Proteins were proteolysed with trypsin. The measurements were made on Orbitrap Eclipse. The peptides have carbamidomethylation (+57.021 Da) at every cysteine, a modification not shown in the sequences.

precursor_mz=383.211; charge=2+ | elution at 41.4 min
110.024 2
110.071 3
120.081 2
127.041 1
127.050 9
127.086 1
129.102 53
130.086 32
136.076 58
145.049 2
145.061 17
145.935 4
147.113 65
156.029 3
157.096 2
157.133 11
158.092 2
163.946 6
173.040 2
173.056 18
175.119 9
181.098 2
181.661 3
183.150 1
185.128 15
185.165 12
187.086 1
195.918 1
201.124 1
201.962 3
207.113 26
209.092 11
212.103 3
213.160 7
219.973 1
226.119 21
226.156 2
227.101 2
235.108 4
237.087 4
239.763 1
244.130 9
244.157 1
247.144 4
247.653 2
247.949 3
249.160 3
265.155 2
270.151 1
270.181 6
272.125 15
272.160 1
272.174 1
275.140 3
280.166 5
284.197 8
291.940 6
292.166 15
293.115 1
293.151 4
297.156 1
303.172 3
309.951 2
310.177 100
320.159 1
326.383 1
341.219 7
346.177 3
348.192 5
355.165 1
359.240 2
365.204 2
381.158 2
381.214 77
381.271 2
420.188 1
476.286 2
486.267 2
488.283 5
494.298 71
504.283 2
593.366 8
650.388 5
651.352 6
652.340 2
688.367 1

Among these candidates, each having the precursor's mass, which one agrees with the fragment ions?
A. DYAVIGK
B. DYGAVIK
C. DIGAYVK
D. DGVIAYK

D, sequence DGVIAYK. Ion types: b and y; matched: 2 for A, 2 for B, 2 for C and 9 for D.

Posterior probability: 99%
Peaks accounted for:
y1 +K 147.113
y2 +Y 310.177
y3 +A 381.214
y4 +I 494.298
y4^2 247.653
y5 +V 593.366
y6 +G 650.388
b2 +DG 173.056
b3 +V 272.125
y1-H2O 129.102
y1-NH3 130.086
y2-H2O 292.166
y2-NH3 293.151
y4-H2O 476.286
a2 145.061
a3 244.130
int GV 157.096
int IA-CO 157.133
int IA 185.128
int VI-CO 185.165
int AY-CO 207.113
int VI 213.160
int AY 235.108
int GVI 270.181
int VIA 284.197
int GVIA 341.219
int IAY 348.192
immonium Y 136.076